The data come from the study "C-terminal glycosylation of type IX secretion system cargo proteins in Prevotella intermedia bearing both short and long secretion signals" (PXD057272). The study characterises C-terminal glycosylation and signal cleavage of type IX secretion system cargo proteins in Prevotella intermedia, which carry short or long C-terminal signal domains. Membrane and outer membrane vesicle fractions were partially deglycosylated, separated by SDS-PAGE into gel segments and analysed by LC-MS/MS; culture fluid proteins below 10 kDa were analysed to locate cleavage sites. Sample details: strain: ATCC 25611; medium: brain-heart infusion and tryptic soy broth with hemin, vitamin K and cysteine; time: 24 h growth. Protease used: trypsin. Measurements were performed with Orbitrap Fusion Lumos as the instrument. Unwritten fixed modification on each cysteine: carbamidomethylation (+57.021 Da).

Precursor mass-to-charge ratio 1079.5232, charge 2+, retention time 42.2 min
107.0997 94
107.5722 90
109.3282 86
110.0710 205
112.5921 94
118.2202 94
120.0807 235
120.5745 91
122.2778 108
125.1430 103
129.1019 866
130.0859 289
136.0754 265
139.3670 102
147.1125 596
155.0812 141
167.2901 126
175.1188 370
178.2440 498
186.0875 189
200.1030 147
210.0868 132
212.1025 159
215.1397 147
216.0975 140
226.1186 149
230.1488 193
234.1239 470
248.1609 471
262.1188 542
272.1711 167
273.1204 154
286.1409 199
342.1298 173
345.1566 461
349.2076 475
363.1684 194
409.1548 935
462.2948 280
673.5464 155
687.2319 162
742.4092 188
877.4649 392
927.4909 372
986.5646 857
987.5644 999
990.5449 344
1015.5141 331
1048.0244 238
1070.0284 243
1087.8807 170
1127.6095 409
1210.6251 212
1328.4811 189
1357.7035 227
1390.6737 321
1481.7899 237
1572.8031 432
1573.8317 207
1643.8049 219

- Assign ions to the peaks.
  147.1125 = y(1) +K; 248.1609 = y(2) +T; 349.2076 = y(3) +T; 462.2948 = y(4) +L; 877.4649 = y(8); 990.5449 = y(9) +L; 1127.6095 = y(10) +H; 262.1188 = b(2) +NF; 409.1548 = b(3) +M(+15.99); 129.1019 = y(1)-H2O; 130.0859 = y(1)-NH3; 230.1488 = y(2)-H2O; 1572.8031 = y(15)-CH4SO; 345.1566 = b(3)-CH4SO; 234.1239 = a(2); 216.0975 = GGT internal; 363.1684 = GGTF internal; 110.0710 = immonium H; 120.0807 = immonium F

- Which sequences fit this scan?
  NFM(+15.99)IGGTFM(+15.99)HLSEQALTTK
Certainty: very strong, 99%

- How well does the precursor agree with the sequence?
  The calculated m/z comes out at 1079.5190, for an error of +3.9 ppm.

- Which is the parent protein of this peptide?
  Cell surface protein SprA (sprA, A0A2D3L602), residues 756 to 774 (not unique: other genes encoding it, 1).

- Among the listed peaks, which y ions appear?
  y1, y2, y3, y4, y8, y9 and y10.

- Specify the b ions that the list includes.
  b2 and b3.